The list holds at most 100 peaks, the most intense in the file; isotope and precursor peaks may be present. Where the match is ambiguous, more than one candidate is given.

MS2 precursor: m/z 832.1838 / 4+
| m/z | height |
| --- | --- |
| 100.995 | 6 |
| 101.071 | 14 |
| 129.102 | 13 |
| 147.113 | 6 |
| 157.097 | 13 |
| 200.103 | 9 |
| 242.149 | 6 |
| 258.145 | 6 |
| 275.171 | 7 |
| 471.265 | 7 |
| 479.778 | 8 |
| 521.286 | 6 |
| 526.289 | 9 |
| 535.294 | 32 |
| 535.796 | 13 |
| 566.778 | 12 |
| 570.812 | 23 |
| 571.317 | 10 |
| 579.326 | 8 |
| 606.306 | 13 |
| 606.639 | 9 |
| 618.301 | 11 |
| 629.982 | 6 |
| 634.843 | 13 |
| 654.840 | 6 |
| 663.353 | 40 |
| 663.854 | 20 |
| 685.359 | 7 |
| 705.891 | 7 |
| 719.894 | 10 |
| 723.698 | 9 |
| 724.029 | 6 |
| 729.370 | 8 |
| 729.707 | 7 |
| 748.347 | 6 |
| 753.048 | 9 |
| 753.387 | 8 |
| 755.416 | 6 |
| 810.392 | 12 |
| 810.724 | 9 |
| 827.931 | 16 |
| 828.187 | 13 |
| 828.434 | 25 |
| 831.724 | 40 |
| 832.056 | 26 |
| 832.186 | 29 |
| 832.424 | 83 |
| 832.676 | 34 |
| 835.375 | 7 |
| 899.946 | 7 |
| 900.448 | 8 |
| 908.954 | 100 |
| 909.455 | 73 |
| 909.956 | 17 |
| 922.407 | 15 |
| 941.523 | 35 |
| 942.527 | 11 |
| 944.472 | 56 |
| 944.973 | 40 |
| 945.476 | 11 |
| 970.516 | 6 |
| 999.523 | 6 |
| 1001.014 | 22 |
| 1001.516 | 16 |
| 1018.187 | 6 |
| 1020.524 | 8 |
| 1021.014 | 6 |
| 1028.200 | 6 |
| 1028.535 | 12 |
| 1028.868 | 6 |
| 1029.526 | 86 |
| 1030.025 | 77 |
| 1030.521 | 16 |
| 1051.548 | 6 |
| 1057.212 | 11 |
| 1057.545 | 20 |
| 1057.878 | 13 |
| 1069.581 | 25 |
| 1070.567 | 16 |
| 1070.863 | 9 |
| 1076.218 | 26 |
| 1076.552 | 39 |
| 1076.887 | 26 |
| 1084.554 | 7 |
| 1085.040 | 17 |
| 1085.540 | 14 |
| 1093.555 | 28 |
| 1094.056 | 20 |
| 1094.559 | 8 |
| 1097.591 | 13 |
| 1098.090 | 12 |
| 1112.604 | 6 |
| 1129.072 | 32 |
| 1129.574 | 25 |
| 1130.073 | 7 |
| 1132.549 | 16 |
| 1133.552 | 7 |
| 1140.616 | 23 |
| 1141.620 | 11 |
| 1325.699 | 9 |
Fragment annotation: 147.113 y1, 275.171 y2, 748.347 y7, 835.375 y8, 922.407 y9, 1132.549 y11, 566.778 y11 2+, 908.954 y17 2+, 606.306 y17 3+, 944.472 y18 2+, 629.982 y18 3+, 1001.014 y19 2+, 1029.526 y20 2+, 1093.555 y21 2+, 729.370 y21 3+, 1129.072 y22 2+, 753.048 y22 3+, 1028.200 y29 3+, 1057.212 y30 3+, 1076.218 y31 3+, 157.097 b2, 618.301 b6, 828.434 b8, 941.523 b9, 471.265 b9 2+, 1069.581 b10, 535.294 b10 2+, 1140.616 b11, 570.812 b11 2+, 634.843 b12 2+, 1325.699 b13, 663.353 b13 2+, 719.894 b14 2+, 755.416 b15 2+, 1097.591 b21 2+, 258.145 y2-NH3, 899.946 y17-H2O 2+, 1020.524 y20-H2O 2+, 1084.554 y21-H2O 2+, 1085.040 y21-NH3 2+, 526.289 b10-H2O 2+, 654.840 b13-NH3 2+, 129.102 a2, 827.931 prec-NH3 4+, 832.186 prec 4+, 200.103 int(QA), 242.149 int(LQ), 685.359 int(PSERSK), 101.071 imm(Q), 535.796 b10 2+ isotope, 571.317 b11 2+ isotope, 606.639 y17 3+ isotope, 663.854 b13 2+ isotope, 729.707 y21 3+ isotope, 753.387 y22 3+ isotope, 828.187 prec-NH3 4+ isotope, 900.448 y17-H2O 2+ isotope, 909.455 y17 2+ isotope, 909.956 y17 2+ 2nd isotope, 942.527 b9 isotope, 944.973 y18 2+ isotope, 945.476 y18 2+ 2nd isotope, 1001.516 y19 2+ isotope, 1028.535 y29 3+ isotope, 1028.868 y29 3+ 2nd isotope, 1030.025 y20 2+ isotope, 1030.521 y20 2+ 2nd isotope, 1057.545 y30 3+ isotope, 1057.878 y30 3+ 2nd isotope, 1076.552 y31 3+ isotope, 1076.887 y31 3+ 2nd isotope, 1085.540 y21-NH3 2+ isotope, 1094.056 y21 2+ isotope, 1094.559 y21 2+ 2nd isotope, 1098.090 b21 2+ isotope, 1129.574 y22 2+ isotope, 1130.073 y22 2+ 2nd isotope, 1133.552 y11 isotope, 1141.620 b11 isotope
Top candidate: VGSSMRPLLQAQGLAPSERSKPLSSGTGEEQK
Assignment confidence: almost certain
Modifications: none | Elemental formula: C139H237N43O49S | Calculated mass: 3324.7096 Da | Precursor error: -1.1 ppm | Protein match: Protein bassoon (BSN, Q9UPA5) | Location: 727-758 | Protein's organism: Homo sapiens | Observed mass: 3324.706 Da | Stretches of unproven order: S4-R6, P7-L8, P16-K21, P22-L23, G26-E30

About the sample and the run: Taxonomy: Homo sapiens. Conditions of this sample: material: brain; extract: sarkosyl-insoluble fraction; clinical group: Parkinson's disease; method: label-free LC-MS/MS, Q Exactive Plus. Protease for the digest: trypsin. Precursor fragmentation: HCD.